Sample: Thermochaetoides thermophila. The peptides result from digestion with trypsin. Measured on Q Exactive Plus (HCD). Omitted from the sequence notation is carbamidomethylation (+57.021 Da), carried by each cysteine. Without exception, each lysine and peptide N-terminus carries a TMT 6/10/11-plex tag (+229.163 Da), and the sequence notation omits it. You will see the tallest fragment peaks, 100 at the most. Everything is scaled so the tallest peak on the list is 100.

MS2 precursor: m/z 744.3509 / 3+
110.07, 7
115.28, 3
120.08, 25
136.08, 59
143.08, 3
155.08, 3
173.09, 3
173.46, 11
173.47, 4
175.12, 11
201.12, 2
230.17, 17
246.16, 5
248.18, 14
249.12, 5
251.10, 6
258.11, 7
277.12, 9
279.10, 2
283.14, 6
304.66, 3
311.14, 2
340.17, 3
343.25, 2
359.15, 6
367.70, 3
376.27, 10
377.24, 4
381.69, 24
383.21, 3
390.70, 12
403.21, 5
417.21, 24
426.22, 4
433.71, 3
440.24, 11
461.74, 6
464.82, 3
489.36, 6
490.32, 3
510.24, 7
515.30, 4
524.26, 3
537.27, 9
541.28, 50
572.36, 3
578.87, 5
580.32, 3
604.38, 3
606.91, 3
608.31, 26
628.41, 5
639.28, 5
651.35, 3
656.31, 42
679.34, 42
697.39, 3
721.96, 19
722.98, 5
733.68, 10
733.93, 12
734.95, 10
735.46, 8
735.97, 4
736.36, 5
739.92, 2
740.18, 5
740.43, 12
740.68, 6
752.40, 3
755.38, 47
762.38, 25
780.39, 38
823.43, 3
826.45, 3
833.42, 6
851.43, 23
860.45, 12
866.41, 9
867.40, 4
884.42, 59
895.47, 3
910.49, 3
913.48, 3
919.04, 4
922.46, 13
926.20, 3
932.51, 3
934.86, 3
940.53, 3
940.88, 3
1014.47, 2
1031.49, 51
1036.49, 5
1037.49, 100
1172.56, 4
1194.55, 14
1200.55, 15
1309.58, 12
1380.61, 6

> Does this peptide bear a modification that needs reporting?
No, none.

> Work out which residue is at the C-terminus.
R (arginine).

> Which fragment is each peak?
175.12 y1 +R
246.16 y2 +A
383.21 y3 +H
440.24 y4 +G
541.28 y5 +T
656.31 y6 +D
755.38 y7 +V
884.42 y8 +E
1031.49 y9 +F
1194.55 y10 +Y
1309.58 y11 +D
1380.61 y12 +A
377.24 b1 +F
537.27 b2 +C
608.31 b3 +A
679.34 b4 +A
780.39 b5 +T
851.43 b6 +A
922.46 b7 +A
1037.49 b8 +D
1200.55 b9 +Y
524.26 y5-NH3
639.28 y6-NH3
866.41 y8-H2O
867.40 y8-NH3
433.71 y8-H2O^2+
1014.47 y9-NH3
762.38 b5-H2O
833.42 b6-H2O
580.32 a3
651.35 a4
752.40 a5
823.43 a6
1172.56 a9
143.08 int. AA
155.08 int. AT-H2O
173.09 int. AT
249.12 int. FE-CO
251.10 int. DY-CO
258.11 int. AAD
277.12 int. FE
279.10 int. DY
283.14 int. YF-CO
311.14 int. YF
359.15 int. TAAD
110.07 Imm-H
120.08 Imm-F
136.08 Imm-Y
230.17 whole tag

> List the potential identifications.
FCAATAADYFEVDTGHAR - high

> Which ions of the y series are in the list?
y1, y2, y3, y4, y5, y6, y7, y8, y9, y10, y11 and y12.